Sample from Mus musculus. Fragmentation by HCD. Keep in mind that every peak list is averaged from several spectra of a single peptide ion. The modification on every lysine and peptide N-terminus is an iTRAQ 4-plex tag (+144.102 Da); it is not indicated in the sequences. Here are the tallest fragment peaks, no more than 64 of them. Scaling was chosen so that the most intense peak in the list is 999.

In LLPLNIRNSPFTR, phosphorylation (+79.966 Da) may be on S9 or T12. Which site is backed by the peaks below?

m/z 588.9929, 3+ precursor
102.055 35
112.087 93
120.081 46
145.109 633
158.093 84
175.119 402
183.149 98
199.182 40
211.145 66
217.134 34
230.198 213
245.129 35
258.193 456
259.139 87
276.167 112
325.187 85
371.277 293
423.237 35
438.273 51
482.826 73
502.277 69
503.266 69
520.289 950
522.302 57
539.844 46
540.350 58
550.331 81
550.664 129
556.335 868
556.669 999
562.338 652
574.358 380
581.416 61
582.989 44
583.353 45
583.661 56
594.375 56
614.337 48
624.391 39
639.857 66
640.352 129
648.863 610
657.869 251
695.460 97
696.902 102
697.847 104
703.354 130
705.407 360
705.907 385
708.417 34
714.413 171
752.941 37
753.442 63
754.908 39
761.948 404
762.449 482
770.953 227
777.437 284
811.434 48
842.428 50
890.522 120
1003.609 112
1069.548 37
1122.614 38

The site of modification is S9; the peptide is LLPLNIRNS[+79.9663]PFTR. The ions y2 at 276.167, y3 at 423.237 and y4 at 520.289 fit S9 and not T12.

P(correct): 99%
Matched peaks:
  175.119 y1
  276.167 y2
  423.237 y3
  520.289 y4
  697.847 y11^2
  258.193 b1
  371.277 b2
  581.416 b4
  695.460 b5
  482.826 b7^2
  539.844 b8^2
  158.093 y1-NH3
  259.139 y2-NH3
  502.277 y4-H2O
  503.266 y4-NH3
  703.354 y6-H3PO4
  648.863 y11-H3PO4^2
  705.407 y12-H3PO4^2
  574.358 b9-H3PO4^2
  614.337 b9-H2O^2
  230.198 a1
  556.335 parent-H3PO4^3
  582.989 parent-H2O^3
  183.149 internal LP-CO
  211.145 internal LP
  217.134 internal PF-CO
  245.129 internal PF
  325.187 internal PLN
  438.273 internal LPLN
  594.375 internal PLNIR
  708.417 internal PLNIRN
  112.087 imm. R-NH3
  120.081 imm. F
  145.109 cleaved tag
  540.350 b8^2 iso1
  556.669 parent-H3PO4^3 iso1
  705.907 y12-H3PO4^2 iso1